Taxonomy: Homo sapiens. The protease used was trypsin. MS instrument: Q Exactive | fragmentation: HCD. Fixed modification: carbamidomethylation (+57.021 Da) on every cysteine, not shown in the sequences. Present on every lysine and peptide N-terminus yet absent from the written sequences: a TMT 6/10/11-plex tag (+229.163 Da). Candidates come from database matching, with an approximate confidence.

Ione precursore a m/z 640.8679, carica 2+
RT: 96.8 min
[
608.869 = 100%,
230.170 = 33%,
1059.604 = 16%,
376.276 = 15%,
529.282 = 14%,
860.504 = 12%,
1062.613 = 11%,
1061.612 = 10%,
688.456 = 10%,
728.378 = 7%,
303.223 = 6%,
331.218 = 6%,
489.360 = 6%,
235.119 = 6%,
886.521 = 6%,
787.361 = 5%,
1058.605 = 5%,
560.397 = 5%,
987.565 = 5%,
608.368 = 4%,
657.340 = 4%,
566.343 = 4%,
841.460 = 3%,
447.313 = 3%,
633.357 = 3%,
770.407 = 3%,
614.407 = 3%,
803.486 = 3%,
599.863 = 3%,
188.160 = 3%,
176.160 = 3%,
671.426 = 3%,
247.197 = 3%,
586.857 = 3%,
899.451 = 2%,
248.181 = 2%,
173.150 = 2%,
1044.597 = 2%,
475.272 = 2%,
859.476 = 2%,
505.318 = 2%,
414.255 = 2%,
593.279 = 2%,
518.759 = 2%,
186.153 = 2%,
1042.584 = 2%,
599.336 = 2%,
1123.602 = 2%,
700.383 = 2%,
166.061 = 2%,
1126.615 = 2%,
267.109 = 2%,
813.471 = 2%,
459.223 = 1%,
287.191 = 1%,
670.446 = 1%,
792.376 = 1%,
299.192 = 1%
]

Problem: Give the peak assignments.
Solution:
ion	m/z
p-CH4SO²⁺	608.869
tag ion	230.170
y1	376.276
b3-CH4SO	529.282
y4	688.456
b5-CH4SO	728.378
a1	303.223
b1	331.218
y2	489.360
y6-CH4SO	886.521
y3	560.397
b4-CH4SO	657.340
b6-CH4SO	841.460
y5	803.486
y4-NH3	671.426
b2-CH4SO	414.255
b3	593.279
y4-H2O	670.446
b5	792.376

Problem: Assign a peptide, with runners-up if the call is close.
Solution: TM[Oxidation]DQALK
Reliability: 0.99

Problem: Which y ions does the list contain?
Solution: y1, y2, y3, y4 and y5.